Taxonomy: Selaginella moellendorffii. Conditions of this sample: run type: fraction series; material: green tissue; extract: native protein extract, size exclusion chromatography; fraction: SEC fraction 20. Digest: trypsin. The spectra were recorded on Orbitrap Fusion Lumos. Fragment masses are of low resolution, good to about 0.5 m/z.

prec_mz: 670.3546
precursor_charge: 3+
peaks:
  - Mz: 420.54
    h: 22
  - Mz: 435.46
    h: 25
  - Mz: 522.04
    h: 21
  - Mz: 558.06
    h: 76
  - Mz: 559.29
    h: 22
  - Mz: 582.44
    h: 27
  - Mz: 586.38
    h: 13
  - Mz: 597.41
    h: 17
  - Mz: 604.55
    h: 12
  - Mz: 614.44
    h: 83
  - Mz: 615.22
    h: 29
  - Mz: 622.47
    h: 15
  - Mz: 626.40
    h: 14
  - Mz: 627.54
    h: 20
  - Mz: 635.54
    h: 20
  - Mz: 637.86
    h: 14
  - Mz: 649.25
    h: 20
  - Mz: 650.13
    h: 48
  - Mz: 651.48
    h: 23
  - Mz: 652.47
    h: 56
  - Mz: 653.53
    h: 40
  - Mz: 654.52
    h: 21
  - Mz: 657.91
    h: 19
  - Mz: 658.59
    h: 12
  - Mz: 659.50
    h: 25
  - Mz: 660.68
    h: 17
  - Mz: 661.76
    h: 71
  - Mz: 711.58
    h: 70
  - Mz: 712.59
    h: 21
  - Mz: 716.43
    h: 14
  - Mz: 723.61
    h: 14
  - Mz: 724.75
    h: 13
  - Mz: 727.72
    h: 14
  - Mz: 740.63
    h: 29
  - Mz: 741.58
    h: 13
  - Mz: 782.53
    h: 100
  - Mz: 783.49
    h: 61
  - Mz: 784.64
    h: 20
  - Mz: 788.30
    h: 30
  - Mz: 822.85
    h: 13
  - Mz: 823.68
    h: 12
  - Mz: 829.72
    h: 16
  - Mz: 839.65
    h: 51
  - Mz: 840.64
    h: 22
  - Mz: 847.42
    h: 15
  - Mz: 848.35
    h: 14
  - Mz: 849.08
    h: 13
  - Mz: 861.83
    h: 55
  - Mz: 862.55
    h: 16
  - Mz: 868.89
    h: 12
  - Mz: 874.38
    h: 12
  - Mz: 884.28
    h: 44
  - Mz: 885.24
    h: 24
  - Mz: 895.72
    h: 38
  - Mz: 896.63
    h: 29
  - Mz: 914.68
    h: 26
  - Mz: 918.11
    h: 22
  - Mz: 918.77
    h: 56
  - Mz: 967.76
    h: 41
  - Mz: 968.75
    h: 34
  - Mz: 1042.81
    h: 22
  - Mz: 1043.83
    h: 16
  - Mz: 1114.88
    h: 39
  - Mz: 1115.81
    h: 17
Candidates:
1) NQAELIAVQFIAEM[Oxidation]FLR | very high
PTMs: oxidation on M14
Calculated mass: 2008.0452 Da
Error: -1.6 ppm
Intensity explained: 57%
Bonds covered: 12 of 16
Fragment ions:
  435.46 y(3) +FLR
  582.44 y(4) +M[Oxidation]
  711.58 y(5) +E
  782.53 y(6) +A
  895.72 y(7) +I
  1042.81 y(8) +F
  522.04 y(8)²⁺
  635.54 y(10)²⁺ +VQ
  727.72 y(12)²⁺ +IA
  884.28 y(15)²⁺ +AEL
  740.63 b(7)
  839.65 b(8) +V
  420.54 b(8)²⁺
  967.76 b(9) +Q
  1114.88 b(10) +F
  558.06 b(10)²⁺
  614.44 b(11)²⁺ +I
  650.13 b(12)²⁺ +A
  788.30 b(14)²⁺ +EM[Oxidation]
  861.83 b(15)²⁺ +F
  918.11 b(16)²⁺ +L
  723.61 b(7)-NH3
  712.59 y(5) isotope
  741.58 b(7) isotope
  783.49 y(6) isotope
  840.64 b(8) isotope
  1043.83 y(8) isotope
  1115.81 b(10) isotope